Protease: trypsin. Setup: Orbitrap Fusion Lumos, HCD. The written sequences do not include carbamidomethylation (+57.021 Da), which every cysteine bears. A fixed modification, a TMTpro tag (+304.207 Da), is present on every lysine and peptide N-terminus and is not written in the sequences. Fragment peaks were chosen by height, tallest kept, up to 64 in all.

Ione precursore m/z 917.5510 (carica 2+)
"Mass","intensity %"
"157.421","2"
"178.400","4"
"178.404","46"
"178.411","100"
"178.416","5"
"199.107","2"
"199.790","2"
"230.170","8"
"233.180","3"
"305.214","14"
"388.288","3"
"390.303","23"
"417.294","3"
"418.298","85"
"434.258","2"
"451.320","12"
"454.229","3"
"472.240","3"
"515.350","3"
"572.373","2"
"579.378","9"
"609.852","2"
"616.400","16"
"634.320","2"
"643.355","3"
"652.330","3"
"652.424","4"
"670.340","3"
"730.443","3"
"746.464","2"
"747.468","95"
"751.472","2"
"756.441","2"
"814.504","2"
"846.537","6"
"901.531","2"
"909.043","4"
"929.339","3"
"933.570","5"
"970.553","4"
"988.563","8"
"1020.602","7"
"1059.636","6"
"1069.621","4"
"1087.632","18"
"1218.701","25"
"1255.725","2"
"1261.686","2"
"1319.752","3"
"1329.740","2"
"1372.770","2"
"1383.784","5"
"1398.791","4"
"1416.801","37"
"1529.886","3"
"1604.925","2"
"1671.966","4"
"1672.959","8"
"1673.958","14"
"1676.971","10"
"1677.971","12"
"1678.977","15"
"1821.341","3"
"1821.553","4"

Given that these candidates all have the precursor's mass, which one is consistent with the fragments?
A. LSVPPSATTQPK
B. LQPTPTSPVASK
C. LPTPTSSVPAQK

LPTPTSSVPAQK (C). Ion types: b and y; matched: 4 for A, 4 for B and 19 for C.

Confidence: very strong
Identified fragments: 199.11 is PT internal, 305.21 is cleaved tag, 390.30 is a1, 418.30 is b1, 451.32 is y1, 472.24 is PTSSV internal, 515.35 is b2, 579.38 is y2, 609.85 is y9++, 616.40 is b3, 730.44 is y4-NH3, 747.47 is y4, 814.50 is b5, 846.54 is y5, 901.53 is b6, 909.04 is parent-NH3++, 933.57 is y6, 970.55 is b7-H2O, 988.56 is b7, 1020.60 is y7, 1059.64 is a8, 1069.62 is b8-H2O, 1087.63 is b8, 1218.70 is y9, 1255.73 is b10, 1319.75 is y10, 1383.78 is b11, 1398.79 is y11-H2O, 1416.80 is y11